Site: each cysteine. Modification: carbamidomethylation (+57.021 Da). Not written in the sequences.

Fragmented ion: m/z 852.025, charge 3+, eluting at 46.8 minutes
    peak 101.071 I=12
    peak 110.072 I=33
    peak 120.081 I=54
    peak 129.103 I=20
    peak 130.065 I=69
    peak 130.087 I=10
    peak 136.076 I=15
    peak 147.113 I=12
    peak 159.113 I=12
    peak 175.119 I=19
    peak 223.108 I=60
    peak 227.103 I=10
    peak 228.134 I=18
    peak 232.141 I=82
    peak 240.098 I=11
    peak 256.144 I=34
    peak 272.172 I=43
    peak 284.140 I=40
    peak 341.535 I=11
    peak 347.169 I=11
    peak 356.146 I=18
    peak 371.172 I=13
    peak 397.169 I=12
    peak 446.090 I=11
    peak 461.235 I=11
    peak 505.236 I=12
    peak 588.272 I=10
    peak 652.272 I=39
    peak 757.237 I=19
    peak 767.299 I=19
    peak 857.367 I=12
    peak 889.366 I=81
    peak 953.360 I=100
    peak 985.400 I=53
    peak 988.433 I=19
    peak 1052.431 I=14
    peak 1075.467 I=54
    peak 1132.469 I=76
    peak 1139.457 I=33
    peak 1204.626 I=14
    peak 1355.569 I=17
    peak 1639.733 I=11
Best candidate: SYQAEHGPDFPWSVGEDM[Oxidation]SADGR (0.99)
Mods: oxidation on M18
Theoretical neutral mass: 2553.0503 Da
Matched intensity: 72%
Backbone bonds with an ion: 11 of 22
Protein: Phosphatidylserine lipase ABHD16A (ABHD16A, O95870)
Protein positions: 502-524
Neutral mass: 2553.053 Da
Order not shown by the fragments: S1-D9, P11-W12, G15-E16, S19-A20
Fragment ions: 953.360 [y9], 232.141 [y2], 889.366 [y9-CH4SO], 1132.469 [b10], 223.108 [a2], 1075.467 [y11-CH4SO], 120.081 [immonium F], 985.400 [b9], 284.140 [int. PW], 652.272 [y6], 256.144 [int. PW-CO], 110.072 [immonium H], 1139.457 [y11], 175.119 [y1], 767.299 [y7], 988.433 [y10-CH4SO], 136.076 [immonium Y], 1052.431 [y10], 371.172 [int. PWS], 505.236 [y5], 101.071 [immonium Q], 347.169 [y3], 588.272 [y6-CH4SO]

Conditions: Antibody cross-linked to CNBr-activated Sepharose 4B, pull-down from membrane or nuclear extracts; target band excised from Coomassie-stained SDS-PAGE, in-gel digested; LC-MS/MS on Q Exactive or LTQ Orbitrap Velos. Enzymatic digestion was performed using trypsin. MS/MS fragmentation: HCD.